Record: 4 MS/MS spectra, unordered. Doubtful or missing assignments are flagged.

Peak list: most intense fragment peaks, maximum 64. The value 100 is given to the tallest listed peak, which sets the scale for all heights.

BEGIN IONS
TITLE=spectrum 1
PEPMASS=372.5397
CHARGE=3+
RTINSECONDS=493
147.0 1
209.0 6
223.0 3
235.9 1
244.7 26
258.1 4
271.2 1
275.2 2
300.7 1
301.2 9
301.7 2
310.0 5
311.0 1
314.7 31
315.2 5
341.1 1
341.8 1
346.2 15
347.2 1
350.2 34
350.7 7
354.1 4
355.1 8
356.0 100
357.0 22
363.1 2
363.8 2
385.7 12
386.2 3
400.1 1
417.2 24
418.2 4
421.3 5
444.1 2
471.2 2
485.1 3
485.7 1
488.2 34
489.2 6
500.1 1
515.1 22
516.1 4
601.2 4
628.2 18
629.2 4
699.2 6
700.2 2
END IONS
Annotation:
346.2 → y3
350.2 → b7^2
385.7 → b8^2
417.2 → y4
418.2 → y4 13C
421.3 → b9^2
699.2 → b7
700.2 → b7 13C
Top candidate: QAAEALDAAKK - almost certain
Calculated mass: 1114.5982 Da
Precursor error: -0.9 ppm
Share of listed intensity explained: 22%
Backbone bonds with an ion: 3 of 10
Protein match: Intestinal-type alkaline phosphatase (ALPI, P09923)
Organism: Homo sapiens
Precursor neutral mass: 1114.597 Da

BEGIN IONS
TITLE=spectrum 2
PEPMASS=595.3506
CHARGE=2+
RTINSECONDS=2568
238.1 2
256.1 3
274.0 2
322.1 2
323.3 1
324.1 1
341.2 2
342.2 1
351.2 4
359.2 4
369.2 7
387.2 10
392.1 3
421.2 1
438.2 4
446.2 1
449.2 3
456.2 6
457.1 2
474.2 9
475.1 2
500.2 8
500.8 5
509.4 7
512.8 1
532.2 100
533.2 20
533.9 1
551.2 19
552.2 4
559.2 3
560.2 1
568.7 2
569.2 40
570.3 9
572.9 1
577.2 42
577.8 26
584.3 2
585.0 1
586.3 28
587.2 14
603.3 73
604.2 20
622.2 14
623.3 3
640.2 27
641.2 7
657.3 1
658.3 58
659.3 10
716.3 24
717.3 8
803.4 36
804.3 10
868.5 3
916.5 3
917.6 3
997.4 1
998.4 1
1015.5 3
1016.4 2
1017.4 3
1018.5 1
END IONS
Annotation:
369.2 → y3-H2O
387.2 → y3
456.2 → y4-H2O
457.1 → y4-H2O 13C
474.2 → y4
475.1 → y4 13C
532.2 → b5
533.2 → b5 13C
586.3 → parent-H2O^2
640.2 → y6-H2O
658.3 → y6
659.3 → y6 13C
716.3 → b7
717.3 → b7 13C
803.4 → b8
804.3 → b8 13C
1015.5 → b10
1016.4 → b10 13C
Top candidate: TFVLAPSSVLR - less likely
Precursor neutral mass: 1188.687 Da

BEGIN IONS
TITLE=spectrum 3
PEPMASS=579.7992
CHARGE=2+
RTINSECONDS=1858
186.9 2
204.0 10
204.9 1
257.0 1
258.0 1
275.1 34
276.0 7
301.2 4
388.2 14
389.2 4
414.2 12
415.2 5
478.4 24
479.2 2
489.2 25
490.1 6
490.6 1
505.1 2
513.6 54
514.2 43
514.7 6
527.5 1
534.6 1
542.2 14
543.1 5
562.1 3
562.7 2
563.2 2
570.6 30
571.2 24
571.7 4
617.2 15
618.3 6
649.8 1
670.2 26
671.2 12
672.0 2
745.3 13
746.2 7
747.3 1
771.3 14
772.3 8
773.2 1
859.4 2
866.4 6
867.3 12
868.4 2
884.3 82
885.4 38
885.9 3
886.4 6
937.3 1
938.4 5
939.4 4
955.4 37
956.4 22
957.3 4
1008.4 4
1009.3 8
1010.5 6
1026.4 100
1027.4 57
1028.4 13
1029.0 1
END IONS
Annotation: no ion series assigned
Top candidate: unknown
Precursor neutral mass: 1157.584 Da

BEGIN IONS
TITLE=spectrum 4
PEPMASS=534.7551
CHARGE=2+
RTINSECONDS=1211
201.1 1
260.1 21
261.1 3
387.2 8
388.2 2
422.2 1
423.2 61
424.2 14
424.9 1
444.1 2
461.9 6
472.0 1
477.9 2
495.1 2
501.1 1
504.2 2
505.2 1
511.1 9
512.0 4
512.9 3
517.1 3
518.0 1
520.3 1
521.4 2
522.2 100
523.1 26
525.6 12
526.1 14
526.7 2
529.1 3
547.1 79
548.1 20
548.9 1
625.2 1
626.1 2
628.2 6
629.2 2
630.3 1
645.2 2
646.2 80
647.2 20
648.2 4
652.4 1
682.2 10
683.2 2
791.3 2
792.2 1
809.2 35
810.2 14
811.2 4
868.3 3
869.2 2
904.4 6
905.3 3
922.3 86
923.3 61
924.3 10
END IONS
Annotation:
260.1 → y2 or b2
423.2 → b3
424.2 → b3 13C
517.1 → y4
518.0 → y4 13C
525.6 → parent-H2O^2
628.2 → y5-H2O
646.2 → y5
647.2 → y5 13C
809.2 → y6 or b6
904.4 → b7-H2O
922.3 → b7
923.3 → b7 13C
Top candidate: QMYEEQIK - highly likely
Calculated mass: 1067.4957 Da
Precursor error: -0.1 ppm
Share of listed intensity explained: 53%
Backbone bonds with an ion: 3 of 7
Protein match: Rho GTPase-activating protein 25 (ARHGAP25, P42331)
Organism: Homo sapiens
Precursor neutral mass: 1067.496 Da

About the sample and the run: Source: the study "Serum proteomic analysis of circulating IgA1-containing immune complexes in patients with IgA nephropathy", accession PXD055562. Material from Homo sapiens was analysed. Proteins were subjected to digestion with trypsin. The experiment used LTQ Orbitrap Velos as its mass spectrometer. The fragment scans are low resolution (about ±0.5 m/z).